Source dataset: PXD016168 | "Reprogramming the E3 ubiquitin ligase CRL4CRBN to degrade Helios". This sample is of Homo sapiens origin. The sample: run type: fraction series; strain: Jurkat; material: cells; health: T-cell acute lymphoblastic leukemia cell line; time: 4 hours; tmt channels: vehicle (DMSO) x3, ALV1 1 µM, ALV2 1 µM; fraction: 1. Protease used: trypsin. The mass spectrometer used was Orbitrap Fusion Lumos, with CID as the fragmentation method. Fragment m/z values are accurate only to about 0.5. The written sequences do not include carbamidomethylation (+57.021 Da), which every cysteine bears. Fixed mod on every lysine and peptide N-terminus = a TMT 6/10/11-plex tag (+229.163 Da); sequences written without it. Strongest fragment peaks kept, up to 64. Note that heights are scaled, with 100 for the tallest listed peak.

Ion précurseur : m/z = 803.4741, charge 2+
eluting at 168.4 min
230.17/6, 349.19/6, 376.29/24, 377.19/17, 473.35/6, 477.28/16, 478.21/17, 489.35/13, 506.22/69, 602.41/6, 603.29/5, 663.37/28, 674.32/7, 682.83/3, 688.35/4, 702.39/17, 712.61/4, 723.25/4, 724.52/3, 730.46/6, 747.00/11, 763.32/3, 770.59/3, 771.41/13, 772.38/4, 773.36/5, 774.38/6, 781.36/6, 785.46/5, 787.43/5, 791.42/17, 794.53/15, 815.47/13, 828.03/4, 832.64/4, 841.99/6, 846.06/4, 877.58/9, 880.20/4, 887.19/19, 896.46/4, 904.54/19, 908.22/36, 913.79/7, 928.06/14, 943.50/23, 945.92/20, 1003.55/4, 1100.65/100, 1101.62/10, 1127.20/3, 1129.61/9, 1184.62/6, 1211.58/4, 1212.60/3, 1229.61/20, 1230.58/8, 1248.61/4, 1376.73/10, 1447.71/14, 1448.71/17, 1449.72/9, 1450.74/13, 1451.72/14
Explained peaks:
376.29 y1 +K
477.28 y2 +T
663.37 y3 +W
791.42 y4 +Q
904.54 y5 +L
1003.55 y6 +V
1100.65 y7 +P
1229.61 y8 +E
377.19 b1 +F
506.22 b2 +E
603.29 b3 +P
702.39 b4 +V
815.47 b5 +L
943.50 b6 +Q
1129.61 b7 +W
773.36 y4-H2O
774.38 y4-NH3
1211.58 y8-H2O
349.19 a1
478.21 a2
674.32 a4
787.43 a5
794.53 precursor-H2O(2+)
1101.62 y7+i
Ranking:
1. FEPVLQWTK (very high, 99%)
Mods: only the fixed ones; Calculated mass: 1604.9332 Da; Matched intensity: 58%; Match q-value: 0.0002; From protein: MHC class II regulatory factor RFX1 (RFX1, P22670); Precursor neutral mass: 1604.934 Da; Order taken from the database: none